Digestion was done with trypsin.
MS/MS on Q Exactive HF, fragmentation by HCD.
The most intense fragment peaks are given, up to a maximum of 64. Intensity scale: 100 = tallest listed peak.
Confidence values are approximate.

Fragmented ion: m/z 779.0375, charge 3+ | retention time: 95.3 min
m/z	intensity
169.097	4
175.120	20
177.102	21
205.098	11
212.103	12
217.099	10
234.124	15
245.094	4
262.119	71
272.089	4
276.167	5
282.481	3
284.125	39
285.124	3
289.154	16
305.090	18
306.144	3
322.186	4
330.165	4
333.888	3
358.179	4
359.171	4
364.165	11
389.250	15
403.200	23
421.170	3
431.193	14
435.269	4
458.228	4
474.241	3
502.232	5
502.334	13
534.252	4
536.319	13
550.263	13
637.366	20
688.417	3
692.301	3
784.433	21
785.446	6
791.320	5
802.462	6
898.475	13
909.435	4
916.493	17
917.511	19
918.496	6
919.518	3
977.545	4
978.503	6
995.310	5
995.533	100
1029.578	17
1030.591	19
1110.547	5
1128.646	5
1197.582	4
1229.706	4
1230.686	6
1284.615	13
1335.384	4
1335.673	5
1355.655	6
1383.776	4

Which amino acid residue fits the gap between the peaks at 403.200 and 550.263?
The spacing comes out at 147.063. That corresponds to phenylalanine (F), residue mass 147.068.

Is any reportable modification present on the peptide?
Yes, modified as follows: acetylation on the N-terminus.

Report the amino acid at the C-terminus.
Arginine (R)

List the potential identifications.
(+42.01)-VFNFPADFASSDPNFTTLFR (confidence 0.99)

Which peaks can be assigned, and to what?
[(175.120, "y1"), (284.125, "internal PAD"), (289.154, "b2"), (306.144, "internal FAS"), (322.186, "y2"), (359.171, "internal NFP"), (403.200, "b3"), (421.170, "internal DFAS"), (431.193, "internal FPAD"), (435.269, "y3"), (502.232, "internal PADFA"), (536.319, "y4"), (550.263, "b4"), (637.366, "y5"), (784.433, "y6"), (898.475, "y7"), (978.503, "y8-NH3"), (995.533, "y8"), (1110.547, "y9"), (1197.582, "y10"), (1284.615, "y11"), (1355.655, "y12")]

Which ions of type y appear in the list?
y1, y2, y3, y4, y5, y6, y7, y8, y9, y10, y11 and y12.